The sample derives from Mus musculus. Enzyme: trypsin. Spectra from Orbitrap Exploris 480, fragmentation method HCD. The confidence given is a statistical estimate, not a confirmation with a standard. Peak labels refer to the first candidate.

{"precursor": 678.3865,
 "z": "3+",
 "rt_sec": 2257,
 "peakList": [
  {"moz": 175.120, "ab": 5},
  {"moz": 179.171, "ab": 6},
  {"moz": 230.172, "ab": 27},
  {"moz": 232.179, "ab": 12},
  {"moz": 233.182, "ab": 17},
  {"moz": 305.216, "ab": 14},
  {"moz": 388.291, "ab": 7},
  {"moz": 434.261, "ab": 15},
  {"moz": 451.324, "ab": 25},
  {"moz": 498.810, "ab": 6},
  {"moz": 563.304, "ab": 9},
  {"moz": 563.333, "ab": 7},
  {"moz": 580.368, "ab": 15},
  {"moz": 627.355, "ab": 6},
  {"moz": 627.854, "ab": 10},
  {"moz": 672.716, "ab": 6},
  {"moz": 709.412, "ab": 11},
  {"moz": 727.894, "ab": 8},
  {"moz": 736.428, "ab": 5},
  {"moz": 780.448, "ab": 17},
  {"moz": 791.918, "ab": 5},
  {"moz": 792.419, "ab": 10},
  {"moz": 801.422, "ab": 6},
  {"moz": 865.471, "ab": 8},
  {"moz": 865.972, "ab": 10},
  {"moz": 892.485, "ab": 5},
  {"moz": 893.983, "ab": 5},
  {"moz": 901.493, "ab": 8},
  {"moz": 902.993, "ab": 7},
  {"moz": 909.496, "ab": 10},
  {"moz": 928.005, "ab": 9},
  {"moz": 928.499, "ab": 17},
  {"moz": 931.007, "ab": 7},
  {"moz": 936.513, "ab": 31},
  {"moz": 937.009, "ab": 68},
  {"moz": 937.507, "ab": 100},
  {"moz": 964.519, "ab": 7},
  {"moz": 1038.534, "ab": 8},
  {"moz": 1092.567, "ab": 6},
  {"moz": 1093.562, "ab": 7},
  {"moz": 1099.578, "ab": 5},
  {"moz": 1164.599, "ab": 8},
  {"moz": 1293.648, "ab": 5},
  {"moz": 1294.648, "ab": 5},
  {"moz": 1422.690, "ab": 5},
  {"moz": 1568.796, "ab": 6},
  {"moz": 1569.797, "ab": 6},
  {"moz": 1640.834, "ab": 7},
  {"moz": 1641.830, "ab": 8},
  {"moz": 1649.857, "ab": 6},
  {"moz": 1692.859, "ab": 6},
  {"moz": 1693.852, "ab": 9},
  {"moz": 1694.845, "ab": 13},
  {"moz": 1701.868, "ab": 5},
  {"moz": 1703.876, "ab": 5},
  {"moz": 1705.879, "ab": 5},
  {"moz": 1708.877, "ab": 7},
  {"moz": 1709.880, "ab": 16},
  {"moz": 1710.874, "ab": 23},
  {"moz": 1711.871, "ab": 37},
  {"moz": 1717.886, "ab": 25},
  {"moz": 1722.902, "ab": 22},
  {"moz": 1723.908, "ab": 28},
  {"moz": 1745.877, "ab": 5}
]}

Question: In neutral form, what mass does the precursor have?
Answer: 2032.138 Da, which is the difference m/z − 1.00728 multiplied by 3.

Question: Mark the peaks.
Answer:
mz,ion
451.324,y1
580.368,y2
709.412,y3
780.448,y4
909.496,y5
1038.534,y6
434.261,b1
563.304,b2
627.355,b5++
791.918,b8++
672.716,precursor-NH3+++
305.216,whole tag

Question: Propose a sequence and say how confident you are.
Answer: (tmtpro)-EEK(tmtpro)EEAEEK(tmtpro)
Confidence: 99%

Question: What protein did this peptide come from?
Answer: Neurofilament medium polypeptide (Nefm, P08553), residues 485 to 493.

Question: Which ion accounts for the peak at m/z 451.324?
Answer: The ion y1 accounts for m/z 451.324: the last residue (K), charge 1+.

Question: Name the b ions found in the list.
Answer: b1, b2, b5 and b8.